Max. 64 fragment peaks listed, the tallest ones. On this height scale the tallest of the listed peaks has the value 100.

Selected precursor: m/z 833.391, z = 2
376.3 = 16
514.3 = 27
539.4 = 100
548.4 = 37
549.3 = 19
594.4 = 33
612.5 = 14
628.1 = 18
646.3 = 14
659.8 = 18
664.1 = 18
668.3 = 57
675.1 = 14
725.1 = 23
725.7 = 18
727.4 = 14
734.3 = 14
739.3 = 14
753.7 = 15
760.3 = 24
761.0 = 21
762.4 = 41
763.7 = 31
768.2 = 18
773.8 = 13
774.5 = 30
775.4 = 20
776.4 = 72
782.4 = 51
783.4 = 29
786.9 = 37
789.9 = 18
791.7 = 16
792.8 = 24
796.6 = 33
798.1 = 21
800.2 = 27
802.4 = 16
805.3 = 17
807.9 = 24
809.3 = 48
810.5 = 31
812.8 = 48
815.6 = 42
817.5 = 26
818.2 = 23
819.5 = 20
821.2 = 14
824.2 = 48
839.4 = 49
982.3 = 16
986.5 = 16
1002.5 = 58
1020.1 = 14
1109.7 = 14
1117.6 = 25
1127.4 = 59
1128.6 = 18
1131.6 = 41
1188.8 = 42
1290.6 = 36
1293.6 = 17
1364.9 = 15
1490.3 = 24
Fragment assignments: 376.3 -> y1; 539.4 -> y2; 782.4 -> y4; 839.4 -> y5; 1002.5 -> y6; 1131.6 -> y7; 1188.8 -> y8; 668.3 -> y9++; 664.1 -> b7; 1127.4 -> b11; 1290.6 -> b12; 646.3 -> b7-H2O; 809.3 -> b8-H2O; 824.2 -> prec-H2O++; 783.4 -> y4 M+1; 810.5 -> b8-H2O M+1
Interpretation: DGSAFGEYGGWYK(tmt)
Assignment confidence: almost certain
Next best: none
Elemental formula: C75[13C]4H105N16[15N]O23; Calculated monoisotopic mass: 1664.7674 Da; Share of listed intensity explained: 39%; Bonds covered: 8 of 12; Protein match: Kinesin light chain 1 (Klc1, O88447); Location: 441-453; Order not shown by the fragments: D1-A4, G10-W11

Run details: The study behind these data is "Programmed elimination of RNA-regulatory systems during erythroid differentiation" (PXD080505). The study covers Homo sapiens and Mus musculus. Conditions of this sample: material: sorted blood reticulocytes; method: TMT multiplexed, SPS-MS3 with FAIMS; fraction: BPRP fraction 01. For digestion, trypsin was used. For these spectra the fragmentation method was CID. Expect fragment mass errors of up to 0.5 m/z.